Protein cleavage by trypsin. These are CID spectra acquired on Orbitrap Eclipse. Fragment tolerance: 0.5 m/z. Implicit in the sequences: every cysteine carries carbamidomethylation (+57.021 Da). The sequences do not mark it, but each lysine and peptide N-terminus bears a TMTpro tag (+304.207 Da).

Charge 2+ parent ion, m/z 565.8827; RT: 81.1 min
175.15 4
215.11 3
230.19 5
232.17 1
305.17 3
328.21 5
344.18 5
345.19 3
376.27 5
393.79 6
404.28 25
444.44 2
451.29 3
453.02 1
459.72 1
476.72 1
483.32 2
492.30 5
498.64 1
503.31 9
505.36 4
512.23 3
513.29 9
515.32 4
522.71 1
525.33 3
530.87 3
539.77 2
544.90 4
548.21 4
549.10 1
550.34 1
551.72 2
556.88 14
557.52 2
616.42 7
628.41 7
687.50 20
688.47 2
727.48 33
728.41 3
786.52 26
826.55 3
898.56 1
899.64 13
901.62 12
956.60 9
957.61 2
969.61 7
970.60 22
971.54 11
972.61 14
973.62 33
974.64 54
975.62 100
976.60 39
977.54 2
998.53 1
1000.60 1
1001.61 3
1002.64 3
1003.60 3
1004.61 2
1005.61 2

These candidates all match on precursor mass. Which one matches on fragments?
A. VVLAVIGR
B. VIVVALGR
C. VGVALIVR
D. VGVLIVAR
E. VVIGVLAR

Option A. The number of matched b and y ions is 14 for A, 10 for B, 4 for C, 6 for D and 8 for E.

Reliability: firm
Explained peaks: 175.15 = y1, 215.11 = y2-NH3, 232.17 = y2, 328.21 = y3-NH3, 345.19 = y3, 376.27 = a1, 404.28 = b1, 503.31 = b2, 515.32 = y5, 556.88 = p-H2O^2, 616.42 = b3, 628.41 = y6, 687.50 = b4, 688.47 = b4 isotope, 727.48 = y7, 728.41 = y7 isotope, 786.52 = b5, 899.64 = b6, 956.60 = b7, 957.61 = b7 isotope